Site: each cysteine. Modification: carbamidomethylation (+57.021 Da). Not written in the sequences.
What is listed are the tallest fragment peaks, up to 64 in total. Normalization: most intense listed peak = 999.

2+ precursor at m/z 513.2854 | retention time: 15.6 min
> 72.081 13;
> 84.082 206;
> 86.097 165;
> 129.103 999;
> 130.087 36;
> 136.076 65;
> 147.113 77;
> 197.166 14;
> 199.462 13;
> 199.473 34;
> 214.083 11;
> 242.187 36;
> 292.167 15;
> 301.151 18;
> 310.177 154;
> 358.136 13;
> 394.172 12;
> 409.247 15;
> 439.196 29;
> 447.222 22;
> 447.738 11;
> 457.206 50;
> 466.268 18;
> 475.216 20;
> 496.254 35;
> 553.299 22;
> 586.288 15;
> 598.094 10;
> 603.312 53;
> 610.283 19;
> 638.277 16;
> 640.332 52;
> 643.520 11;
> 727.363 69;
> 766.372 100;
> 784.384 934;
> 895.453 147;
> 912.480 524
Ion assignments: immonium V (72.08) | immonium K-NH3 (84.08) | immonium L/I (86.10) | y_1-H2O (129.10) | y_1-NH3 (130.09) | immonium Y (136.08) | y_1 (147.11) | b_2 (242.19) | y_2-H2O (292.17) | y_2 (310.18) | y_3 (409.25) | y_9-H2O++ (447.74) | y_4 (466.27) | y_5 (553.30) | y_6 (640.33) | y_7 (727.36) | y_8-H2O (766.37) | y_8 (784.38) | y_9-NH3 (895.45) | y_9 (912.48)
Peptide call: IKGSSSGVYK (0.99)
Chemical formula: C45H76N12O15; Monoisotopic mass: 1024.5553 Da; Error: +0.9 ppm; Matched intensity: 90%; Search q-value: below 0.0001; From protein: ABC transporter, solute-binding protein (FUT82_08720, A0A0B7GSH4); Residues: 201-210; Measured neutral mass: 1024.556 Da; Order taken from the database: none

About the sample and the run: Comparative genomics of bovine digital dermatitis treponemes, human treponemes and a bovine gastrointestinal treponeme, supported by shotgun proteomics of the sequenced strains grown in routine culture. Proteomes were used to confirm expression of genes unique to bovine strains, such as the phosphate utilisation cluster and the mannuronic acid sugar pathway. Cell pellets lysed in SDS/DTT with heating and sonication, FASP digestion with trypsin, desalted; nanoLC on a 50 cm C18 column with a 90 min gradient; Q Exactive data-dependent top-10 HCD. Sample conditions: organism: Treponema phagedenis; material: cell pellet. Digestion of the proteins employed trypsin. The instrument used was Q Exactive.